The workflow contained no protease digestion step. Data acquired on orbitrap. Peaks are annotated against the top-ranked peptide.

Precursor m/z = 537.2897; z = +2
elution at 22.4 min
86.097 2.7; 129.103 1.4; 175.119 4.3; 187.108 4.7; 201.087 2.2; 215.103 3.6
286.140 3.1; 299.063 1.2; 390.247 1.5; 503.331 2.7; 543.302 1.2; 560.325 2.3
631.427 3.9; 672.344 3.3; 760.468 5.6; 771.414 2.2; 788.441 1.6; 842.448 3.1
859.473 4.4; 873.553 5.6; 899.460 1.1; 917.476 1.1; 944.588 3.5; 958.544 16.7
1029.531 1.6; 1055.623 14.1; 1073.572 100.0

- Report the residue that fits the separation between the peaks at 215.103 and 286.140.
  gap=71.037; residue=alanine (A); residue mass=71.037

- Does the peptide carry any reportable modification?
  None.

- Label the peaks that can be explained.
  175.119 y1
187.108 a2
215.103 b2
286.140 b3
543.302 y4-NH3
560.325 y4
672.344 y5-NH3
771.414 y6-NH3
788.441 y6
842.448 y7-NH3
859.473 y7
899.460 b8
958.544 y8
1073.572 parent

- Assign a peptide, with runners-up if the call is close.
  DVAVETQRR
Probability: 99%
Probable co-eluting peptide: EAIEKLSKR (2+), giving b2 201.087, y3 390.247, y4 503.331, y5 631.427, y6 760.468, y7 873.553, y8 944.588